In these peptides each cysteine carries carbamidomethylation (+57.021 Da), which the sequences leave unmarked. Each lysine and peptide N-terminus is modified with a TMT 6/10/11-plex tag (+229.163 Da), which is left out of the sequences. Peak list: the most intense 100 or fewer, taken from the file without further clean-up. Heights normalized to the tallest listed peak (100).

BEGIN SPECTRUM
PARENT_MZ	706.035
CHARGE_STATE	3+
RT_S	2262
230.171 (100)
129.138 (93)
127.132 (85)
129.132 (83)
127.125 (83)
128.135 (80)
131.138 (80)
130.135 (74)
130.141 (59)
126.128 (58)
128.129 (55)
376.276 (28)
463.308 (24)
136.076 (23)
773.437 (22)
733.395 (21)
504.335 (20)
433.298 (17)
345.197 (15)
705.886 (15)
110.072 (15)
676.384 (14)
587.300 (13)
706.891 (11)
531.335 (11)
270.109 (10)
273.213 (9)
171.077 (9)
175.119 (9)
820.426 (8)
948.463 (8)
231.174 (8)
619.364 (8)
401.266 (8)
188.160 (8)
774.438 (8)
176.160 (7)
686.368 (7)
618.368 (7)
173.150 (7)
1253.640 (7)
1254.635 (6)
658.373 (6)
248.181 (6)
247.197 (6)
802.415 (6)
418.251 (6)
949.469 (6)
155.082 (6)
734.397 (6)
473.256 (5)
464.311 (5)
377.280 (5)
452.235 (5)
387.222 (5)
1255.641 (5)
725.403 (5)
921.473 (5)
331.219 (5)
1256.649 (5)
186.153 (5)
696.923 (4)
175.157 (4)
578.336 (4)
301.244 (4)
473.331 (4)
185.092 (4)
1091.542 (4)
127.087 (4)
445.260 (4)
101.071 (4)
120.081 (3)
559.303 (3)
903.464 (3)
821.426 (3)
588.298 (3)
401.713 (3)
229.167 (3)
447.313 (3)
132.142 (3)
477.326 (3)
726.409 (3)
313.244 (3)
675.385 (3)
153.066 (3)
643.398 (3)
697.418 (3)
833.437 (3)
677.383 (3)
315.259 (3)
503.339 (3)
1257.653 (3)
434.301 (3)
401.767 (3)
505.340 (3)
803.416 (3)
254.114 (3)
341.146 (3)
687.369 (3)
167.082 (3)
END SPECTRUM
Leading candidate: TSLSDSTTSAYPGDAGK, confident
Modified residues: only the fixed ones
Formula: C84[13C]8H148N20[15N]2O34
Calculated mass: 2115.0737 Da
Explained intensity: 77%
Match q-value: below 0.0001
Protein: Rab3 GTPase-activating protein catalytic subunit (Rab3gap1, Q80UJ7)
Location: 535-551
Species: Mus musculus
Precursor neutral mass: 2115.083 Da
Fragment assignments: 126.128 reporter ion; 127.125 reporter ion; 127.132 reporter ion; 128.129 reporter ion; 128.135 reporter ion; 129.132 reporter ion; 129.138 reporter ion; 130.135 reporter ion; 130.141 reporter ion; 131.138 reporter ion; 132.142 reporter ion M+1; 136.076 imm. Y; 230.171 cleaved tag; 231.174 cleaved tag M+1; 270.109 internal PGD; 331.219 b1; 341.146 internal PGDA; 376.276 y1; 377.280 y1 M+1; 387.222 y6(2+); 418.251 b2; 433.298 y2; 434.301 y2 M+1; 503.339 a3; 504.335 y3; 505.340 y3 M+1; 531.335 b3; 618.368 b4; 619.364 y4; 658.373 y5-18; 676.384 y5; 677.383 y5 M+1; 733.395 b5; 734.397 b5 M+1; 773.437 y6; 774.438 y6 M+1; 802.415 b6-18; 803.416 b6-18 M+1; 820.426 b6; 821.426 b6 M+1; 903.464 b7-18; 921.473 b7; 1091.542 b9-18

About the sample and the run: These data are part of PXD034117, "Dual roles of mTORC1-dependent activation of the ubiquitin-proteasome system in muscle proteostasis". This one is from Mus musculus. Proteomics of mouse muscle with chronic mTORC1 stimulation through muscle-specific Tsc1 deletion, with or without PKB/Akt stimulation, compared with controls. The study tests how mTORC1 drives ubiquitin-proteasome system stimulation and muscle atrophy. The sample: material: skeletal muscle. Cleavage enzyme: trypsin. MS used: Q Exactive HF.